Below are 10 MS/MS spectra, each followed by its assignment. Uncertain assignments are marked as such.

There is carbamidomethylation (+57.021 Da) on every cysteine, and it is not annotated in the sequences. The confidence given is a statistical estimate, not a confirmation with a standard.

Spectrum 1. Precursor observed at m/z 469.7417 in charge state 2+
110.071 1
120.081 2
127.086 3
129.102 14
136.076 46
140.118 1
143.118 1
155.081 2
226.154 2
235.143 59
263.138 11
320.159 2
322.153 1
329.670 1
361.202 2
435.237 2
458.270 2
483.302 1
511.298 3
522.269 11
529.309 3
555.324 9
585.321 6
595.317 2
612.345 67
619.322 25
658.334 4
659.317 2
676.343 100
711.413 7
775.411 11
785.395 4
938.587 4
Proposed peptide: YVGPSLRM(+15.99)
Assignment confidence: almost certain, 99%
Alternatives: -
Modified residues: oxidation on M8
Explained intensity: 89%
Bonds covered: 6 of 7
Stretches of unproven order: R7-M8
Peaks accounted for: 127.09 internal GP-CO, 136.08 imm Y, 155.08 internal GP, 235.14 a2, 263.14 b2, 320.16 b3, 322.15 y2, 329.67 y6-H2O++, 435.24 y3, 458.27 y4-CH4SO, 522.27 y4, 555.32 y5-CH4SO, 612.35 y6-CH4SO, 619.32 y5, 658.33 y6-H2O, 659.32 y6-NH3, 676.34 y6, 711.41 y7-CH4SO, 775.41 y7

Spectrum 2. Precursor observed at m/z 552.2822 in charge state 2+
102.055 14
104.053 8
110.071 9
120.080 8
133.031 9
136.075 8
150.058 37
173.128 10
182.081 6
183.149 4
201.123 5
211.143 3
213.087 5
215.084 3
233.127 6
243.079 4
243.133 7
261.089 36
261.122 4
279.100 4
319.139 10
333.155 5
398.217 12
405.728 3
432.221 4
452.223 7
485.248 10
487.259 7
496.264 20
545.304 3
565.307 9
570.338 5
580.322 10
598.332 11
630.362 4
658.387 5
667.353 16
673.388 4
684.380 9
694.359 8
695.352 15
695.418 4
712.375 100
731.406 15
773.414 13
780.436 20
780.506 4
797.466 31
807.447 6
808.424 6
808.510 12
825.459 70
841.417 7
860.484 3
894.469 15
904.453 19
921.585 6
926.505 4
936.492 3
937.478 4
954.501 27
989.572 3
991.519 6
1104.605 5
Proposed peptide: FLHSLNIEM
Assignment confidence: almost certain, 98%
Alternatives: -
Modified residues: none
Explained intensity: 63%
Bonds covered: 6 of 8
Stretches of unproven order: F1-H3
Peaks accounted for: 102.06 imm E, 104.05 imm M, 110.07 imm H, 120.08 imm F, 150.06 y1, 173.13 internal SL-CO, 201.12 internal SL, 243.13 internal IE, 261.09 y2-H2O, 279.10 y2, 398.22 b3, 452.22 internal HSLN, 485.25 b4, 570.34 a5, 580.32 b5-H2O, 598.33 b5, 684.38 a6, 694.36 b6-H2O, 695.35 b6-NH3, 712.38 b6, 797.47 a7, 807.45 b7-H2O, 825.46 b7, 926.51 a8, 936.49 b8-H2O, 937.48 b8-NH3, 954.50 b8

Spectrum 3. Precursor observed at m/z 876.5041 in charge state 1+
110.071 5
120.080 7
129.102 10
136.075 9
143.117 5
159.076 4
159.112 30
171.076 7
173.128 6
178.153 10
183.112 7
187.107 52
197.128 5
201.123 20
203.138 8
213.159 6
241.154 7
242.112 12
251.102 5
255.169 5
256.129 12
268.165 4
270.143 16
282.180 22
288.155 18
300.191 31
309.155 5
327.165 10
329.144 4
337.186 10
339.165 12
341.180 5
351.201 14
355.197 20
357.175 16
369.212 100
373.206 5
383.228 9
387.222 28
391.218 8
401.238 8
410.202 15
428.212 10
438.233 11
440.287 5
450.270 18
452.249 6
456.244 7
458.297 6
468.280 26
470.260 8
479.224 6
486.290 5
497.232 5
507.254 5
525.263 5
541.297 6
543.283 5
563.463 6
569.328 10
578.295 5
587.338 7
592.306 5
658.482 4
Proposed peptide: SVISVTSAL
Assignment confidence: more likely than not, 75%
Alternatives: VSTVVTGLT (less likely, 20%)
Peaks accounted for, taking the likeliest candidate: 159.08 internal SA, 159.11 a2, 173.13 internal IS-CO, 183.11 internal IS-H2O, 187.11 b2, 201.12 internal IS, 203.14 y2, 213.16 internal VI, 270.14 internal SVT-H2O, 288.16 internal SVT, 300.19 b3, 369.21 b4-H2O, 373.21 y4-H2O, 387.22 b4, 391.22 y4, 401.24 internal ISVT, 458.30 a5, 468.28 b5-H2O, 486.29 b5, 569.33 b6-H2O, 587.34 b6

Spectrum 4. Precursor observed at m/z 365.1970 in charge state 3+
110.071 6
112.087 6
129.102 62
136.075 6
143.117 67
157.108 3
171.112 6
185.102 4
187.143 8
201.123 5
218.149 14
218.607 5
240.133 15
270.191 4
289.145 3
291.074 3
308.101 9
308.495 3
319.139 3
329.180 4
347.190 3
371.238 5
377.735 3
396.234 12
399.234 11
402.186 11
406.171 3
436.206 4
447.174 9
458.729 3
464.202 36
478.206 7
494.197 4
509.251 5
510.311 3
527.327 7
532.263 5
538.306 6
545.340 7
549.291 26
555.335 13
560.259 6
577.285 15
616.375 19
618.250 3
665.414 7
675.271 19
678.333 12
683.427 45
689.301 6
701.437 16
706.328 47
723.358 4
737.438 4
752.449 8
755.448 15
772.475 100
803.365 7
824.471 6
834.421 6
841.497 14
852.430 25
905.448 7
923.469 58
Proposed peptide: unidentified

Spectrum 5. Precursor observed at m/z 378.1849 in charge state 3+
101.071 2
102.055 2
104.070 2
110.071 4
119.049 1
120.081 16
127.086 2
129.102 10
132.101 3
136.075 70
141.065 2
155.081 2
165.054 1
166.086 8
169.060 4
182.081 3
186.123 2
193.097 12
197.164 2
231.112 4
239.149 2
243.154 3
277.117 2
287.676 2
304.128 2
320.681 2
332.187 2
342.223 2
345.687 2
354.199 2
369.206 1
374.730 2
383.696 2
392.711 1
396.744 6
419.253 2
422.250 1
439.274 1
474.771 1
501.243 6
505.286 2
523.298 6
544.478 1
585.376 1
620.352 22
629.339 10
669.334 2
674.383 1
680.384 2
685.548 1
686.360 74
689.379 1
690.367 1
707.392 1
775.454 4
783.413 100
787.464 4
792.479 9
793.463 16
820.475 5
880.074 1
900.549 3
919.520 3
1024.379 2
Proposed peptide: EGYPGKRYY
Assignment confidence: highly likely, 95%
Alternatives: -
Modified residues: none
Explained intensity: 61%
Bonds covered: 5 of 8
Stretches of unproven order: E1-Y3, R7-Y8
Peaks accounted for: 102.06 a1, 127.09 internal PG-CO, 136.08 imm Y, 155.08 internal PG, 169.06 b2-H2O, 182.08 y1, 186.12 internal GK, 342.22 internal GKR, 383.70 y6-NH3++, 439.27 internal PGKR, 501.24 y3, 505.29 internal GKRY, 629.34 y4, 669.33 y5-NH3, 686.36 y5, 783.41 y6

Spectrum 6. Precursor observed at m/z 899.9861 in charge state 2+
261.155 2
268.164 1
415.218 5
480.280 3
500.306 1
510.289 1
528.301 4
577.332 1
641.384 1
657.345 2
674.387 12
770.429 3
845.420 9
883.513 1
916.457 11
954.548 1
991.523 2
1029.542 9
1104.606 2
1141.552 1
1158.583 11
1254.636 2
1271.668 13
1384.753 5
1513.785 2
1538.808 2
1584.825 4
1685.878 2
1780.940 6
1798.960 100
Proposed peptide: none found

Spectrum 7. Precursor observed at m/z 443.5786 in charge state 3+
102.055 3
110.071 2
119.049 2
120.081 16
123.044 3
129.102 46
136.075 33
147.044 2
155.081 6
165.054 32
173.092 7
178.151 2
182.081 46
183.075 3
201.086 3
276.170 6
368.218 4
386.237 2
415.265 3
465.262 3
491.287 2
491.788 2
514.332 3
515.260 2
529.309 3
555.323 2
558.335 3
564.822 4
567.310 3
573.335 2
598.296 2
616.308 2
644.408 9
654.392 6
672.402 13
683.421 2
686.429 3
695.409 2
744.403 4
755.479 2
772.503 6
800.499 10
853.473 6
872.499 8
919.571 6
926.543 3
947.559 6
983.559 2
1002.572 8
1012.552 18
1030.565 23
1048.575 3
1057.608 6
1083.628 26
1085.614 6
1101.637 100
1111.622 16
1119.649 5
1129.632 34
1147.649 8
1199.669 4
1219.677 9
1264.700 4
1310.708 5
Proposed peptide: EAFKGTKKGTVY
Assignment confidence: almost certain, 99%
Alternatives: -
Modified residues: none
Explained intensity: 40%
Bonds covered: 8 of 11
Stretches of unproven order: G5-T6, K8-T10
Peaks accounted for: 102.06 a1, 120.08 imm F, 136.08 imm Y, 173.09 a2, 182.08 y1, 183.08 b2-H2O, 201.09 b2, 386.24 internal KGTV, 415.27 internal KGTK, 465.26 b9-H2O++, 491.29 y9++, 491.79 y9++ isotope, 515.26 b5-H2O, 564.82 y10++, 567.31 y5, 616.31 b6-H2O, 695.41 y6, 744.40 b7-H2O, 853.47 y8, 872.50 b8-H2O, 1030.57 b10-H2O, 1048.58 b10, 1111.62 y10-NH3, 1119.65 a11, 1129.63 b11-H2O, 1147.65 b11, 1199.67 y11

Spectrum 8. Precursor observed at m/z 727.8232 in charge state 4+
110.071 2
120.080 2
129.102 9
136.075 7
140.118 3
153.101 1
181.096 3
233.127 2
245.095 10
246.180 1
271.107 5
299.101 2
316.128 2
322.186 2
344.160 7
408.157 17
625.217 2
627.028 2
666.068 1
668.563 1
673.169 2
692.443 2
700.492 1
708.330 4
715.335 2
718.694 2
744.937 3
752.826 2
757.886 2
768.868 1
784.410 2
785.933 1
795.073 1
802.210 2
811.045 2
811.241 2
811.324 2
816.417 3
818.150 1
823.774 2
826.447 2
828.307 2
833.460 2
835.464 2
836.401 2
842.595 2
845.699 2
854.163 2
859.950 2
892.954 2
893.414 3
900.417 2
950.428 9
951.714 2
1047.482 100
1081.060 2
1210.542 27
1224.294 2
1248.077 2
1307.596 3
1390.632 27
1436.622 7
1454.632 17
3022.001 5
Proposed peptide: no peptide assigned

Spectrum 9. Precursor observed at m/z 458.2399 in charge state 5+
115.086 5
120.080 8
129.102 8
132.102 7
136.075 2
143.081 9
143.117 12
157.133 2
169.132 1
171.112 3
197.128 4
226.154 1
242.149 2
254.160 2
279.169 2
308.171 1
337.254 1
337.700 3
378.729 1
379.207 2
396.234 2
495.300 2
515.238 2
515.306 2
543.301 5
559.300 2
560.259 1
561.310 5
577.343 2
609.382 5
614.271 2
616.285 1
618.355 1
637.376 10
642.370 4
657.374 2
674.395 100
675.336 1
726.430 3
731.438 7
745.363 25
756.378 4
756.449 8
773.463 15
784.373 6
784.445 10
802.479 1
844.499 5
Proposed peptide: unidentified

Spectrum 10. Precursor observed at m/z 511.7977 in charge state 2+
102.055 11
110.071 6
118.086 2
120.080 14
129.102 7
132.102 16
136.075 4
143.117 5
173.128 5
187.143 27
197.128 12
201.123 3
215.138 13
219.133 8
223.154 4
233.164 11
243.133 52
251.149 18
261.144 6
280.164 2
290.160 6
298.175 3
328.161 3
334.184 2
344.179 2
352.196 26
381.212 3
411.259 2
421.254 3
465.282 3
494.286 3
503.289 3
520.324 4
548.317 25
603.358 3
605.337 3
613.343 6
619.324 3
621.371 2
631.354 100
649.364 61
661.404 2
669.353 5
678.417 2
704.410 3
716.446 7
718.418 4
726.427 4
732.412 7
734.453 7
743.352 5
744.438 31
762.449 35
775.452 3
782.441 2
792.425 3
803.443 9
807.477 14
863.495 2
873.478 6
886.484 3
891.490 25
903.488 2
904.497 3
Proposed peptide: HLTPVTLEL
Assignment confidence: highly likely, 95%
Alternatives: -
Modified residues: none
Explained intensity: 75%
Bonds covered: 6 of 8
Stretches of unproven order: H1-L2, P4-V5
Peaks accounted for: 102.06 imm E, 110.07 imm H, 132.10 y1, 173.13 internal VT-CO, 187.14 internal LT-CO, 197.13 internal PV, 201.12 internal VT, 215.14 internal LT, 223.15 a2, 243.13 y2-H2O, 251.15 b2, 261.14 y2, 280.16 internal TPV-H2O, 298.18 internal TPV, 334.18 b3-H2O, 344.18 internal TLE, 352.20 b3, 411.26 internal LTPV, 520.32 a5, 548.32 b5, 621.37 a6, 631.35 b6-H2O, 649.36 b6, 734.45 a7, 744.44 b7-H2O, 762.45 b7, 863.50 a8, 873.48 b8-H2O, 891.49 b8

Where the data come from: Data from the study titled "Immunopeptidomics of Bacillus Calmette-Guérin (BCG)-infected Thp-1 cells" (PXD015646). The peptides were analyzed without enzymatic digestion. Tandem mass spectra were obtained on Orbitrap Fusion Lumos.